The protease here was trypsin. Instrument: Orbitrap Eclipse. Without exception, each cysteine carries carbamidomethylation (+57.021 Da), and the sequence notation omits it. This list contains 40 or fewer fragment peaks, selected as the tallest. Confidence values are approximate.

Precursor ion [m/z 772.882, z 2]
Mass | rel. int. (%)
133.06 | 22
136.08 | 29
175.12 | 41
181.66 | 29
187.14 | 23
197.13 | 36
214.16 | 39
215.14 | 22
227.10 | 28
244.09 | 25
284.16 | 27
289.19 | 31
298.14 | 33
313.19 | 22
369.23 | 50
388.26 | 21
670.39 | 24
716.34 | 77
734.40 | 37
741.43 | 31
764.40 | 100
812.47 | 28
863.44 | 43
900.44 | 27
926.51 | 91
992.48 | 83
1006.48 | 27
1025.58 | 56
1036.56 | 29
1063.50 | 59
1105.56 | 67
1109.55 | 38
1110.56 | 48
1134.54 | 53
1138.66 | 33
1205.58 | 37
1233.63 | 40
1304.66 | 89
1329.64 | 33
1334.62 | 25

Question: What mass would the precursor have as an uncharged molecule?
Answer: 1543.749 Da, where the mass equals 2 times (m/z − 1.00728).

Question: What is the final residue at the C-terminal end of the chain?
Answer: R (arginine).

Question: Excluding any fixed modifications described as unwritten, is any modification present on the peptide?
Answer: None to report.

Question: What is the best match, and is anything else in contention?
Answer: IPEAAGGWTDCVLR
Est. probability: 99%

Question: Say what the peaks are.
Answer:
y1: 175.12
y8: 1006.48
y9: 1063.50
y10: 1134.54
y11: 1205.58
y12: 1334.62
y13++: 716.34
Likely interfering peptide: DAGYLVNAAAPDVIR, 2+, precursor 772.91. Ions: b3 244.09, y6 670.39, y7 741.43, y8 812.47, y9 926.51, y10 1025.58, y11 1138.66